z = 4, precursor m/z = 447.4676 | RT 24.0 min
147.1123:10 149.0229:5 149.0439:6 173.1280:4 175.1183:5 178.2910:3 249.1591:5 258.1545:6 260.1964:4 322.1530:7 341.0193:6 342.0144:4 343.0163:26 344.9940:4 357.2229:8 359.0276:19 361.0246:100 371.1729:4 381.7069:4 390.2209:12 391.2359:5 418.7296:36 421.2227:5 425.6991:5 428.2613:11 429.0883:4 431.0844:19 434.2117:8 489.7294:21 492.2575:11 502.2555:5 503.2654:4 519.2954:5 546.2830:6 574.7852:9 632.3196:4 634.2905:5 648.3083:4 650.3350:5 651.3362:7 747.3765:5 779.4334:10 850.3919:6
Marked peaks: y1 = 175.1183, y2 = 322.1530, y3 = 421.2227, y4 = 492.2575, b7 = 850.3919, b7++ = 425.6991, b8++ = 489.7294, b10++ = 574.7852, b11++ = 648.3083, y2-CH4SO = 258.1545, y3-CH4SO = 357.2229, y4-CH4SO = 428.2613, y6-CH4SO = 632.3196, a2 = 249.1591
What it could be: {"LYHHNNAQLGM[Oxidation]AVM[Oxidation]R": "secure, 99%"}
Formula: C75H119N25O22S2 | Monoisotopic mass: 1785.8403 Da | Mass error: +0.6 ppm | Share of listed intensity explained: 24% | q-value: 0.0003 | Protein match: Histone-lysine N-methyltransferase Smyd1 (Smyd1, P97443) | Location: 384-398 | Stretches of unproven order: L1-A7, L9-G10

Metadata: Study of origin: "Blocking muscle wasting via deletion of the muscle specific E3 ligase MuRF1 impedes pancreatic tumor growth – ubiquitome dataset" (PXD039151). Sample species: Mus musculus. The study asks whether the muscle-specific E3 ubiquitin ligase MuRF1 is required for muscle wasting caused by pancreatic cancer. Wild-type and MuRF1 knockout mice received orthotopic KPC pancreatic tumor cells or saline (sham), and tibialis anterior muscles were collected over tumor progression. This dataset covers the ubiquitinome, measured on pooled muscle samples per group. The sample: material: tibialis anterior muscle (pooled); extract: diGly (K-ε-GG) ubiquitin remnant peptide enrichment. Digest: trypsin. Spectra from Orbitrap Fusion Lumos, fragmentation method HCD.